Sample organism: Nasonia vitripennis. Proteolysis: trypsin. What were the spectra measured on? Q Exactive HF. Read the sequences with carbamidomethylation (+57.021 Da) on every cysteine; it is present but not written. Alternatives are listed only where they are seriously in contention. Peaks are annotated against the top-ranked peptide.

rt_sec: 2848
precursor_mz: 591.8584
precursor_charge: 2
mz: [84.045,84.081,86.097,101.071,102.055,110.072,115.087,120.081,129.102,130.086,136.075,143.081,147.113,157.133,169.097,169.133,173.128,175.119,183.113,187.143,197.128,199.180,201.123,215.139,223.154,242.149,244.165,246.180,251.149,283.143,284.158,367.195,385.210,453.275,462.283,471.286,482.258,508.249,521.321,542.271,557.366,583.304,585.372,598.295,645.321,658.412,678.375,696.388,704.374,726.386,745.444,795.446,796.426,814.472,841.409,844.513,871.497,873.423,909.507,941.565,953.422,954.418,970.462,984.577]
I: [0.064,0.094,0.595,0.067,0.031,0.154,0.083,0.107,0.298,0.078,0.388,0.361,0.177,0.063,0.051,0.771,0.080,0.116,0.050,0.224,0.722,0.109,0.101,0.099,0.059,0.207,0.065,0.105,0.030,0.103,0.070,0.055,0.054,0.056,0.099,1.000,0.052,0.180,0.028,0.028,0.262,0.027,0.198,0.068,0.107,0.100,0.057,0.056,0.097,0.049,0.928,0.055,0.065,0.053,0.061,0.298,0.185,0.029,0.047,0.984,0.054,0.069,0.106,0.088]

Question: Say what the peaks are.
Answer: 147.113 is y1+ +K; 246.180 is y2+ +V; 557.366 is y5+ +PTI; 658.412 is y6+ +T; 745.444 is y7+ +S; 844.513 is y8+ +V; 941.565 is y9+ +P; 471.286 is y9++; 143.081 is b2+ +AA; 242.149 is b3+ +V; 129.102 is y1-H2O+; 130.086 is y1-NH3+; 462.283 is y9-H2O++; 115.087 is a2+; 169.133 is VP-CO internal; 187.143 is TI-CO internal; 197.128 is VP internal; 215.139 is TI internal; 284.158 is PVS internal; 385.210 is PVST internal; 482.258 is PVSTP internal; 583.304 is PVSTPT internal; 84.081 is K-NH3 immonium; 86.097 is L/I immonium

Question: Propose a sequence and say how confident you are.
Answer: AAVPVSTPTIVK
Match confidence: very strong

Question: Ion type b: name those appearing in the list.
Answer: b2 and b3.